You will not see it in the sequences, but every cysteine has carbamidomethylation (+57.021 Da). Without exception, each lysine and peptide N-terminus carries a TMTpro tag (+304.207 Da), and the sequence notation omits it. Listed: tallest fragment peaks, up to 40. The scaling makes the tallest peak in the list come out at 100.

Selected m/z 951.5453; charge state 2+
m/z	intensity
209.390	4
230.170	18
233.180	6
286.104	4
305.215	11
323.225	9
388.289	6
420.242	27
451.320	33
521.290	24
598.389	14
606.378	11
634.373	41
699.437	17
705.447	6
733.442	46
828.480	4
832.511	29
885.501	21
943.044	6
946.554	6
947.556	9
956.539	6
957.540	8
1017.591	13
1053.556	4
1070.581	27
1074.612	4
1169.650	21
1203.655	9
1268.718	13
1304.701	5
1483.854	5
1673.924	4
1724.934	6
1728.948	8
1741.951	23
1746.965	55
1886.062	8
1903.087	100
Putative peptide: DTIVVNAGETFK (0.99)
Chemical formula: C73[13C]14H142N16[15N]4O26
Calculated monoisotopic mass: 1901.0755 Da
Precursor error: +0.3 ppm
Share of listed intensity explained: 58%
Cleavages seen: 11 of 11
Protein: Titin (TTN, A0A9F5I8Y1)
Location: 22927-22938
Species: Python bivittatus
Neutral mass: 1901.076 Da
Assigned peaks: [(451.320, "y1"), (598.389, "y2"), (699.437, "y3"), (828.480, "y4"), (885.501, "y5"), (956.539, "y6"), (1070.581, "y7"), (1169.650, "y8"), (1268.718, "y9"), (420.242, "b1"), (521.290, "b2"), (634.373, "b3"), (733.442, "b4"), (832.511, "b5"), (946.554, "b6"), (1017.591, "b7"), (1074.612, "b8"), (1203.655, "b9"), (1304.701, "b10"), (1053.556, "y7-NH3"), (606.378, "a3"), (705.447, "a4"), (305.215, "intact tag")]

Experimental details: Sample organism: Python bivittatus. The digesting enzyme was trypsin. Instrument | Q Exactive HF-X. Charge deconvolution was applied to those fragments whose charge was readable.